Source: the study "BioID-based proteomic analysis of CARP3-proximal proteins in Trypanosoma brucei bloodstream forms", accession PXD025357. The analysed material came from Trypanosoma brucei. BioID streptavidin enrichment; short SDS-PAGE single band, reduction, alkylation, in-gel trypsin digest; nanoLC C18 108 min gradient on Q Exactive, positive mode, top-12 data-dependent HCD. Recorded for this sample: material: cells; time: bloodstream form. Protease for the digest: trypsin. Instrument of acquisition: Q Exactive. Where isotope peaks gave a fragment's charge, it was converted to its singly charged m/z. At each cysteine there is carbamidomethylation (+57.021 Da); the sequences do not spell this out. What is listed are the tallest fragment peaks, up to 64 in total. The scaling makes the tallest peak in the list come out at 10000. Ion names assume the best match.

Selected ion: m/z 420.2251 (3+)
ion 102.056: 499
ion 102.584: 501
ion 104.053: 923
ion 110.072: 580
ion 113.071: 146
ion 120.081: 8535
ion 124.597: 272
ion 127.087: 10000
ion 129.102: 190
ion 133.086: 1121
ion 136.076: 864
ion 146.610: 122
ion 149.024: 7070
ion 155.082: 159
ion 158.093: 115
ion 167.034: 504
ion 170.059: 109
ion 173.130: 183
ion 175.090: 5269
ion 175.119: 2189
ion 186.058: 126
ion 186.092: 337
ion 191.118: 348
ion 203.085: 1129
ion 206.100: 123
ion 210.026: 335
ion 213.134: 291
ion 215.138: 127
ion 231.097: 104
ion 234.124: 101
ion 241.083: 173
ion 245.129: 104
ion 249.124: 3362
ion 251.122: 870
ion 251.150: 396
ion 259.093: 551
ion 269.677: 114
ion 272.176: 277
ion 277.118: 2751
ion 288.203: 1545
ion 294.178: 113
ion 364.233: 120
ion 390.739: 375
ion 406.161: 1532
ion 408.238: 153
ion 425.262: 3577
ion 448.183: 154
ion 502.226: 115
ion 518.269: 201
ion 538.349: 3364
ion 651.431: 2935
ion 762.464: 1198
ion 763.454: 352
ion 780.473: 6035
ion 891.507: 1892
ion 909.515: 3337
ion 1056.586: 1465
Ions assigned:
- 102.056: imm(E)
- 104.053: imm(M)
- 110.072: imm(H)
- 120.081: imm(F)
- 158.093: y1-NH3
- 175.090: a2
- 175.119: y1
- 203.085: b2
- 213.134: y3²⁺
- 231.097: EE-CO internal
- 241.083: EE-H2O internal
- 249.124: FE-CO internal
- 251.150: LH internal
- 259.093: EE internal
- 269.677: y4²⁺
- 277.118: FE internal
- 288.203: y2
- 364.233: LLH internal
- 390.739: y6²⁺
- 406.161: FEE internal
- 408.238: y3-NH3
- 425.262: y3
- 538.349: y4
- 651.431: y5
- 762.464: y6-H2O
- 763.454: y6-NH3
- 780.473: y6
- 891.507: y7-H2O
- 909.515: y7
- 1056.586: y8
Ranking:
1. AMFEELLHLR (prob. 99%)
PTMs: none; Error: -0.4 ppm; Bonds covered: 8 of 9; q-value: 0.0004; Protein match: Uncharacterized protein (Tb03.28C22.60, Q57WE0); Neutral mass: 1257.653 Da; Order taken from the database: A1-M2